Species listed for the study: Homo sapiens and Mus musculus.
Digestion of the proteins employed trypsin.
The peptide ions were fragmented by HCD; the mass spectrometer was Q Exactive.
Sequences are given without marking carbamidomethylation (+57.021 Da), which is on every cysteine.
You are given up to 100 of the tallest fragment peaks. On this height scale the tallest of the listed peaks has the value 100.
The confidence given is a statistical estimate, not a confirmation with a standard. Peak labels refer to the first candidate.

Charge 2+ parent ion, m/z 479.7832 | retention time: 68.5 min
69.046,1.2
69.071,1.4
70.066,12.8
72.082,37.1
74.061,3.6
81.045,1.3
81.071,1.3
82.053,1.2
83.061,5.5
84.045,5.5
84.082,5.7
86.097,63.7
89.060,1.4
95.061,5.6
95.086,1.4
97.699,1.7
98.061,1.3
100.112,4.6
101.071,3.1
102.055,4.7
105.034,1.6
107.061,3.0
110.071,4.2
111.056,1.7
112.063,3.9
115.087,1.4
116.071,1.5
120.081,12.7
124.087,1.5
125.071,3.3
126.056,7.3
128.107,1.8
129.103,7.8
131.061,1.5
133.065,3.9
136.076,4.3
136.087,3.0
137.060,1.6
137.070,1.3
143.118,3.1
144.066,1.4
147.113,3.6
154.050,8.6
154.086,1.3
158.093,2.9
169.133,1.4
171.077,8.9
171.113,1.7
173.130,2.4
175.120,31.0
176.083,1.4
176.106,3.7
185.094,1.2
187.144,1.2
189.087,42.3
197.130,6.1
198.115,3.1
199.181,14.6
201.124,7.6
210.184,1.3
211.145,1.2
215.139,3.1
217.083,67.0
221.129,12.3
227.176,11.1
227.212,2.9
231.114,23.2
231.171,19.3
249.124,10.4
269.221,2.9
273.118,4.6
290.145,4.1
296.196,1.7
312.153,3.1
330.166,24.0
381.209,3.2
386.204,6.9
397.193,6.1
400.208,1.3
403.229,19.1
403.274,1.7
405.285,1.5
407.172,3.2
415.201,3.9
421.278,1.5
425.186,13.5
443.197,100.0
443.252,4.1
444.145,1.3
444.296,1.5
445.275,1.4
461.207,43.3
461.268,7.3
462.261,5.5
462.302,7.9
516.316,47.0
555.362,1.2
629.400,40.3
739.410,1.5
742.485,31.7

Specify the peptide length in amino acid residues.
8 residues.

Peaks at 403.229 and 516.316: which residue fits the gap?
Gap of 113.087 observed, consistent with residue mass 113.084 for leucine or isoleucine (L/I).

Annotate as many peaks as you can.
mz,ion
86.097,immonium L/I
158.093,y1-NH3
175.120,y1
189.087,a2
199.181,LL-CO internal
217.083,b2
227.176,LL internal
273.118,y2-NH3
290.145,y2
312.153,b3-H2O
330.166,b3
386.204,y3-NH3
403.229,y3
443.252,b4
516.316,y4
629.400,y5
742.485,y6

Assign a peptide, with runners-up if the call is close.
SQ[Deamidated]LLILDR, probability 98%

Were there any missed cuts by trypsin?
Zero.

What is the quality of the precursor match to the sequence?
The error is +2.4 ppm, given a calculated m/z of 479.7820.